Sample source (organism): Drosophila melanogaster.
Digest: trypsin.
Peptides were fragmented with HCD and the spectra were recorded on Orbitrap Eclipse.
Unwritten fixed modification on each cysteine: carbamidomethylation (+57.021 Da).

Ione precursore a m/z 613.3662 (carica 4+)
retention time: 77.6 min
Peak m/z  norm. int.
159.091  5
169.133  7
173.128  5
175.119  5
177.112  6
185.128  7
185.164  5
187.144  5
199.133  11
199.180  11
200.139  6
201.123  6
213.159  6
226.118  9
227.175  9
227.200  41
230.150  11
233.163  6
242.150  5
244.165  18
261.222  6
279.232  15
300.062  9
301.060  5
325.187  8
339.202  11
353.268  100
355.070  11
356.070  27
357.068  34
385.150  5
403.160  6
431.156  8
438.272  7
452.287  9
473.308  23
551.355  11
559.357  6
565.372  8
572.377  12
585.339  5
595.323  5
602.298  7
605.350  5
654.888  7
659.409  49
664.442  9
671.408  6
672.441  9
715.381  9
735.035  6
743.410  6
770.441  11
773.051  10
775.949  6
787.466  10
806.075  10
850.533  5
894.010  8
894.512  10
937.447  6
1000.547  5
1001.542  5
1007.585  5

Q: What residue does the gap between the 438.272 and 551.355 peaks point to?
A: The separation is 113.083, consistent with leucine or isoleucine (L/I) at residue mass 113.084.

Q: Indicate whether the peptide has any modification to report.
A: The answer is no.

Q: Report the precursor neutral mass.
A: That works out to 2449.436 Da: (m/z − 1.00728) × 4.

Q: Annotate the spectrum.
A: 169.133: a2; 244.165: y2; 325.187: b3; 339.202: internal-PQL; 438.272: b4; 452.287: internal-PQLI; 473.308: y4; 551.355: b5; 565.372: internal-PQLII; 572.377: y5; 654.888: b12^2+; 659.409: y6; 664.442: b6; 671.408: y12^2+; 770.441: y7-17; 775.949: b14^2+; 787.466: y7; 894.010: y16^2+; 894.512: y16^2+ 13C

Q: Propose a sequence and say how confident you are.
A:
1) VPQLIITAICKALEIQSVTKPK (confidence 99%)

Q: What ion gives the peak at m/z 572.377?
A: That's y5 at m/z 572.377, in other words the last 5 residues (VTKPK), charge 1+.